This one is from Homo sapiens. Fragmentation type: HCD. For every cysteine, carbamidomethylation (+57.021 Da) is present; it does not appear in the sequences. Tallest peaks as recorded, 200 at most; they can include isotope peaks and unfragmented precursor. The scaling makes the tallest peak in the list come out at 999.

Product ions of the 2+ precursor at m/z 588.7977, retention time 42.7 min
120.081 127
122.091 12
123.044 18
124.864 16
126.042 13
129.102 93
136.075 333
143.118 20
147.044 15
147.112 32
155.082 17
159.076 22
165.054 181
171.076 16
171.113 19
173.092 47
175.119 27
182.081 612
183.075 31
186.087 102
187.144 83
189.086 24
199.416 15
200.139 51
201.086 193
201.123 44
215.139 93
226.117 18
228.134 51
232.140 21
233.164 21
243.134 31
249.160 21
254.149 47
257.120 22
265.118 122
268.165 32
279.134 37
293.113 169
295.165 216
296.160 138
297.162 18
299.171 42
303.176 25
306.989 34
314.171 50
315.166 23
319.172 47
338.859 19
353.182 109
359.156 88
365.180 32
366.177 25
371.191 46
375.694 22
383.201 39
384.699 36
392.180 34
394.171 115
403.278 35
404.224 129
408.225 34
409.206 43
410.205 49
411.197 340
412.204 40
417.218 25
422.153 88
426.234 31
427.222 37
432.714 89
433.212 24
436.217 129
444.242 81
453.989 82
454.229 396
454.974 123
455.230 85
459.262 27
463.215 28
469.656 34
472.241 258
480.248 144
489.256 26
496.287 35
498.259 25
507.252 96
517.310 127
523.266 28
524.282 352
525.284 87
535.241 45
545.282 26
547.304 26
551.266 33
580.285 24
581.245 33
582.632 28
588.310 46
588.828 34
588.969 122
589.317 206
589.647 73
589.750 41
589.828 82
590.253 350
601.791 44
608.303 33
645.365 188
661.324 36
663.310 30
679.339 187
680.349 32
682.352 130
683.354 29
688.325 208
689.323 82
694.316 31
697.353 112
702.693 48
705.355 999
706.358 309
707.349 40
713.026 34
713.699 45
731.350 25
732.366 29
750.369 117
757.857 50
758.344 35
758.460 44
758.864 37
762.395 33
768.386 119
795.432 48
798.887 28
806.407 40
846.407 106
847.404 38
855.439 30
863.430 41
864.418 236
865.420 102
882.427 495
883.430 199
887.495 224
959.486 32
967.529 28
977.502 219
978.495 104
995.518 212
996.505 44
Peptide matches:
- EALGTPGAANLY [secure, 99%]
Chemical formula: C52H81N13O18
Theoretical neutral mass: 1175.5823 Da
Error: -1.2 ppm
Backbone bonds with an ion: 9 of 11
Organism: Homo sapiens
Order not fixed by the main ion series: E1-A2, G7-A8
Peaks accounted for:
ion	m/z
y1	182.081
y2	295.165
y3	409.206
y4	480.248
y6	608.303
y7	705.355
y8	806.407
y9	863.430
b2	201.086
b3	314.171
b4	371.191
b5	472.241
b8	697.353
b9	768.386
b10	882.427
b11	995.518
y3-NH3	392.180
y4-NH3	463.215
y7-NH3	688.325
y9-NH3	846.407
y10-NH3	959.486
b2-H2O	183.075
b3-H2O	296.160
b4-H2O	353.182
b5-H2O	454.229
b8-H2O	679.339
b9-H2O	750.369
b10-H2O	864.418
b11-H2O	977.502
a2	173.092
a5	444.242
prec-NH3^2	580.285
internal LG-CO	143.118
internal PG	155.082
internal GT	159.076
internal LG	171.113
internal AN	186.087
internal NL-CO	200.139
internal PGA	226.117
internal NL	228.134
internal ANL	299.171
internal PGAAN	411.197
internal PGAANL	524.282
imm. Y	136.075
b3-H2O iso1	297.162
internal PGAAN iso1	412.204
b5-H2O iso1	455.230
internal PGAANL iso1	525.284
b8-H2O iso1	680.349
y7-NH3 iso1	689.323
y7 iso1	706.358
y9-NH3 iso1	847.404
b10-H2O iso1	865.420
b10 iso1	883.430